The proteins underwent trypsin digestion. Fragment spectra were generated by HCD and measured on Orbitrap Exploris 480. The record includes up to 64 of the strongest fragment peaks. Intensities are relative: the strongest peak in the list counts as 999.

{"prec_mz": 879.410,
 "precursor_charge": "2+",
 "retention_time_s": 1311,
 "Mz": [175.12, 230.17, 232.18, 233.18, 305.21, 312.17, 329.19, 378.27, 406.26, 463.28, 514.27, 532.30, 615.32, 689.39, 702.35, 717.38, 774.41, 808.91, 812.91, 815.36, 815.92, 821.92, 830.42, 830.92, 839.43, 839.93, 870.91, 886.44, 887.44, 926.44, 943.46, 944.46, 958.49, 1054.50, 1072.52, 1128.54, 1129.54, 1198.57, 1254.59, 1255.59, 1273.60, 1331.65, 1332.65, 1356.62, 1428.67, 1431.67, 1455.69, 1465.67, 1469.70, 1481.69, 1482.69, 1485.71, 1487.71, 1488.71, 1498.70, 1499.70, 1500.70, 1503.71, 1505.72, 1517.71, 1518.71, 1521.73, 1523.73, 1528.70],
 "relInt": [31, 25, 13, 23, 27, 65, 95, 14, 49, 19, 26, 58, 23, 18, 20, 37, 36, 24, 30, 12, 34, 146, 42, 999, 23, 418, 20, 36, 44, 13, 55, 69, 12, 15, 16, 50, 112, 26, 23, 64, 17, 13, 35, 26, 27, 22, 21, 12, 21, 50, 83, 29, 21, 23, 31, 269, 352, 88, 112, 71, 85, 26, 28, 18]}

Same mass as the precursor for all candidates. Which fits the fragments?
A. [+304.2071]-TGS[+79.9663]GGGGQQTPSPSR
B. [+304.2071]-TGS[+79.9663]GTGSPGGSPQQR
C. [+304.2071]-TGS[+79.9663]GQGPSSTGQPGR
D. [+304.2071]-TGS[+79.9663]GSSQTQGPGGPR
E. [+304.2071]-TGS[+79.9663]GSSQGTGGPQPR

Final answer: C, [+304.2071]-TGS[+79.9663]GQGPSSTGQPGR. The b and y ions that match come to 4 for A, 5 for B, 11 for C, 5 for D and 4 for E.

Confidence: confident, 99%
What each peak is: 329.19 is y3; 312.17 is y3-NH3; 532.30 is b3-H3PO4; 943.46 is y10; 1128.54 is y12; 406.26 is b1; 830.42 is parent-H3PO4++; 717.38 is b5-H3PO4; 886.44 is y9; 774.41 is b6-H3PO4; 175.12 is y1; 305.21 is whole tag; 514.27 is y5; 615.32 is y6; 1254.59 is y14-H3PO4; 870.91 is parent-NH3++; 702.35 is y7; 463.28 is b2; 378.27 is a1; 1331.65 is b12-H3PO4; 815.36 is b5; 958.49 is b8-H3PO4